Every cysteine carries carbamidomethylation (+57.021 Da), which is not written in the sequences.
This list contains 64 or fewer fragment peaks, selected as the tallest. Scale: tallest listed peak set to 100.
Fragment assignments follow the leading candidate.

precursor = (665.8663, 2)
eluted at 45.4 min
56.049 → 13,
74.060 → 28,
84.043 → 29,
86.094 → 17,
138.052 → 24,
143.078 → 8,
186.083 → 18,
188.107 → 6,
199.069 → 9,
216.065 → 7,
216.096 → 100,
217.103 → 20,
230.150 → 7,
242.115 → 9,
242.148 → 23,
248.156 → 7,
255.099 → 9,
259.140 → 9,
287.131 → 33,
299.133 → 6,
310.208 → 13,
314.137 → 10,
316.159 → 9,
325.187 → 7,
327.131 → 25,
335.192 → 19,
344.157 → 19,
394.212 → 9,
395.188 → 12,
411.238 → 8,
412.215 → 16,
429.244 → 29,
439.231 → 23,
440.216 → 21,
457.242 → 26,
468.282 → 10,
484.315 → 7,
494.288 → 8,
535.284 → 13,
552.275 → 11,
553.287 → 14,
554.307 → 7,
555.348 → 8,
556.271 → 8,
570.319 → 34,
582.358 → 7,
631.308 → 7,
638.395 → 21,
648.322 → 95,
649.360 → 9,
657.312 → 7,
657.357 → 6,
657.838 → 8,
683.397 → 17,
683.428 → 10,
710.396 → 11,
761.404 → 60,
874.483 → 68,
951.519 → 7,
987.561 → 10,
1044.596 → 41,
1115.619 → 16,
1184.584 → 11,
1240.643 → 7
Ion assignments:
248.16: y2
335.19: y3
648.32: y6
761.40: y7
874.48: y8
987.56: y9
494.29: y9++
1044.60: y10
1115.62: y11
216.10: b2
287.13: b3
344.16: b4
457.24: b5
570.32: b6
683.40: b7
230.15: y2-H2O
199.07: b2-NH3
327.13: b4-NH3
439.23: b5-H2O
440.22: b5-NH3
553.29: b6-NH3
74.06: a1
259.14: a3
316.16: a4
429.24: a5
657.36: precursor-NH3++
242.15: int AGI
84.04: Imm-E-H2O
86.09: Imm-L/I
Interpretation: TNAGILLPESSTK (almost certain)
PTMs: none
Matched intensity: 69%
Bond coverage: 8 of 12
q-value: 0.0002
Source protein: Protein groES (L484_010016, W9QG08)
Residues whose order the peaks leave open: T1-N2, P8-S10, T12-K13

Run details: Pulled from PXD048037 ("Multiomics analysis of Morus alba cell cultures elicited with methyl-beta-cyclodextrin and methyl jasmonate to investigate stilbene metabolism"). Organism: Morus alba. Conditions of this sample: material: suspension culture cells; extract: total protein, phenol extraction, tryptic digest; time: 48 h. The digesting enzyme was trypsin. Fragmentation by CID; spectra measured on 6550 iFunnel Q-TOF LC/MS.